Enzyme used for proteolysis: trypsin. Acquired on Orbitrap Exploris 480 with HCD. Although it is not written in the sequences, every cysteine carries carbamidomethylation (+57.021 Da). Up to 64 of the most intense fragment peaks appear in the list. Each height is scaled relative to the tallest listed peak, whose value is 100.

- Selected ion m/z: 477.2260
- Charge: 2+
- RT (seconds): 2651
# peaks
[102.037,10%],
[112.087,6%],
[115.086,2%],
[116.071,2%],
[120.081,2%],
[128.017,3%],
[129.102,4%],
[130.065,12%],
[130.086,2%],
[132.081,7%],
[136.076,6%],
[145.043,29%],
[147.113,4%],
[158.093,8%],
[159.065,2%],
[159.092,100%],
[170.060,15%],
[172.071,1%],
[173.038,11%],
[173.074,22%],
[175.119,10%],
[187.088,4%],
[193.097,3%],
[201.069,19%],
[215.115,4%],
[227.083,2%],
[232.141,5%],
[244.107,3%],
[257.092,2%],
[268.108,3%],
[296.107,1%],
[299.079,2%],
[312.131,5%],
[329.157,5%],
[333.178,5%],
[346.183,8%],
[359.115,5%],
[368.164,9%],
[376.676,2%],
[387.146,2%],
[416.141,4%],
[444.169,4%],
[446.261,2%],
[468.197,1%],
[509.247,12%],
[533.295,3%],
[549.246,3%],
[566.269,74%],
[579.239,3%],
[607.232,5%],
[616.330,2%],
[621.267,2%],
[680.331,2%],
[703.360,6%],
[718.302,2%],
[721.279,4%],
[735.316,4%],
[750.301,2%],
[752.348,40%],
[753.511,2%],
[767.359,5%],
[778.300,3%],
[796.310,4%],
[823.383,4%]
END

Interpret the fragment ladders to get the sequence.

With a charge of 2+, the precursor at m/z 477.2260 amounts to 952.437 Da as a neutral molecule.

y series, reading in from the C-terminus, initial value water plus a proton (19.018):
y1 147.113: +128.095 = K
y? 333.178: +186.065 = maybe W, or A + D, or E + G; order not shown
y? 446.261: +113.083 = L/I
y? 533.295: +87.034 = S
y? 680.331: +147.036 = M(+15.99)
y? 767.359: +87.028 = S
MH+ - last y ion: 186.09 = W

Sequence with mass gaps: WSM[+15.9949]SL[186.065 Da]K. Each L may be isoleucine.

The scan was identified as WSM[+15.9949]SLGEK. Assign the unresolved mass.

GE accounts for the 186.065 gap (calc. 186.064).
Calculated mass 952.432 Da; observed 952.437 Da.

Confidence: 99%
Interpreted peaks: y1-H2O+ at 129.10, y1-NH3+ at 130.09, y1+ at 147.11, Imm-W at 159.09, y3+ at 333.18, y4+ at 446.26, y5+ at 533.30, y6-CH4SO+ at 616.33, b5+ at 621.27, y6+ at 680.33, y7-CH4SO+ at 703.36, y7+ at 767.36